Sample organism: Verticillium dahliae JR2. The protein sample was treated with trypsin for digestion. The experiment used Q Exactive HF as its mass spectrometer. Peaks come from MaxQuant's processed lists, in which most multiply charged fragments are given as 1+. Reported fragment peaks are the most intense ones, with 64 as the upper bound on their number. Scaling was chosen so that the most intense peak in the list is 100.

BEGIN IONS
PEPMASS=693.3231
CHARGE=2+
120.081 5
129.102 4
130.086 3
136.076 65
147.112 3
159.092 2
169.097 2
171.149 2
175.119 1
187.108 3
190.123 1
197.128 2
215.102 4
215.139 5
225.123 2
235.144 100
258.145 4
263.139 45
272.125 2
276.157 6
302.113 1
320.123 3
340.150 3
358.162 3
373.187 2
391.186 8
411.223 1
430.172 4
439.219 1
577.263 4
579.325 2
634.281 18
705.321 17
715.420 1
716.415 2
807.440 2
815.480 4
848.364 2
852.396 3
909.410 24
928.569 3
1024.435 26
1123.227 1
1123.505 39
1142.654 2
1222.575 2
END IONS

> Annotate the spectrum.
| m/z | ion |
|---|---|
| 147.112 | y1 +K |
| 276.157 | y2 +E |
| 391.186 | y3 +D |
| 577.263 | y4 +W |
| 634.281 | y5 +G |
| 705.321 | y6 +A |
| 852.396 | y7 +F |
| 909.410 | y8 +G |
| 1024.435 | y9 +D |
| 1123.505 | y10 +V |
| 1222.575 | y11 +V |
| 263.139 | b2 +YV |
| 129.102 | y1-H2O |
| 130.086 | y1-NH3 |
| 258.145 | y2-H2O |
| 235.144 | a2 |
| 187.108 | internal VD-CO |
| 215.102 | internal VD |
| 272.125 | internal VDG |
| 302.113 | internal WD |
| 320.123 | internal DGF |
| 430.172 | internal AGWD |
| 120.081 | immonium F |
| 136.076 | immonium Y |
| 159.092 | immonium W |

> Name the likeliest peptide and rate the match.
YVVDGFAGWDEK - 99%